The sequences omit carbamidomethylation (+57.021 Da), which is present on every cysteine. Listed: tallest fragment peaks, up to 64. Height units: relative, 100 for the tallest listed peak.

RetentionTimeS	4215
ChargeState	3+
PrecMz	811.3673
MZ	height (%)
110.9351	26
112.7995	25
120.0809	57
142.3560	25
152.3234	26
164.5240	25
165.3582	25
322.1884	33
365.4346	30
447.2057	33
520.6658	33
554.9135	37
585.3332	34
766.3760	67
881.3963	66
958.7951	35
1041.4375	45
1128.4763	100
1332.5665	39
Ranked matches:
1. K[GG]QTLGQNDTGFSCDGTANTFR	0.90
Modifications: a diglycine remnant of ubiquitin on K1 | Backbone bonds with an ion: 7 of 20 | From protein: BTB/POZ domain-containing protein 1 (BTBD1, Q9H0C5) | Location: 388-408 | Measured neutral mass: 2431.080 Da
Interpreted peaks: [(1128.4763, "y10"), (766.3760, "y7"), (881.3963, "y8"), (120.0809, "imm(F)"), (1041.4375, "y9"), (1332.5665, "y12"), (585.3332, "b4"), (322.1884, "y2")]

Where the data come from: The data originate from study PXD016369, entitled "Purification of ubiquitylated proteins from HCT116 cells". Species of origin: Homo sapiens. Conditions of this sample: strain: HCT116; material: cells; health: colon carcinoma; treatment: untreated; dose: 0 M; time: 0 min; extract: di-Gly peptide enrichment of TUBE-captured ubiquitylated proteins. Proteolysis: trypsin. The instrument used was Q Exactive.